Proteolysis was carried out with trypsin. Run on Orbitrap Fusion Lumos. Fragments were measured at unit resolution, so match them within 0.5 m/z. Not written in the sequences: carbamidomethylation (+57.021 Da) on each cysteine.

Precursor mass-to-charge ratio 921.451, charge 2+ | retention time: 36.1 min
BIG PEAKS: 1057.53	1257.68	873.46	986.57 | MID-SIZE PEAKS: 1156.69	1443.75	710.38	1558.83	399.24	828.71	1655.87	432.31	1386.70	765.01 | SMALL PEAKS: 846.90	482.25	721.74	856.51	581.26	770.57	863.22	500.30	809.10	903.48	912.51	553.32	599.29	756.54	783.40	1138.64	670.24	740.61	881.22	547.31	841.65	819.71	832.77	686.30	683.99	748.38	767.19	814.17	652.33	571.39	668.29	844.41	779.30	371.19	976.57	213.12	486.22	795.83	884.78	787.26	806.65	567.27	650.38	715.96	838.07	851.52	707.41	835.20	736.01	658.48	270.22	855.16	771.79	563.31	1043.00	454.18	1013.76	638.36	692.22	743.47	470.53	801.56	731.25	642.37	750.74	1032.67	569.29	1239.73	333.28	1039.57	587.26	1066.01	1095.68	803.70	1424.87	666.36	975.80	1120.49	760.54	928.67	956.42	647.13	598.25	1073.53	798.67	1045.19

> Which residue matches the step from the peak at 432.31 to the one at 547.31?
The observed gap, 115.00, agrees with the residue mass of aspartate (D), 115.03.

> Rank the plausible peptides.
  VSPDGETVALYYDVTGR - very high

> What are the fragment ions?
y3 at 333.28; y4 at 432.31; y5 at 547.31; y6 at 710.38; y7 at 873.46; y8 at 986.57; y9 at 1057.53; y10 at 1156.69; y11 at 1257.68; y12 at 1386.70; y13 at 1443.75; y14 at 1558.83; y15 at 1655.87; y15++ at 828.71; b4 at 399.24; b7 at 686.30; b9 at 856.51; y9-H2O at 1039.57; y10-H2O at 1138.64; y11-H2O at 1239.73; b6-H2O at 567.27; b7-H2O at 668.29; a4 at 371.19; precursor-H2O++ at 912.51

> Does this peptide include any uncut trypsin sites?
Zero missed sites.

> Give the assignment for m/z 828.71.
Peak at m/z 828.71, assigned y15++: the last 15 residues (PDGETVALYYDVTGR), charge 2+.

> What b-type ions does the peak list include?
b4, b7 and b9.

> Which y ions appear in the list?
y3, y4, y5, y6, y7, y8, y9, y10, y11, y12, y13, y14 and y15.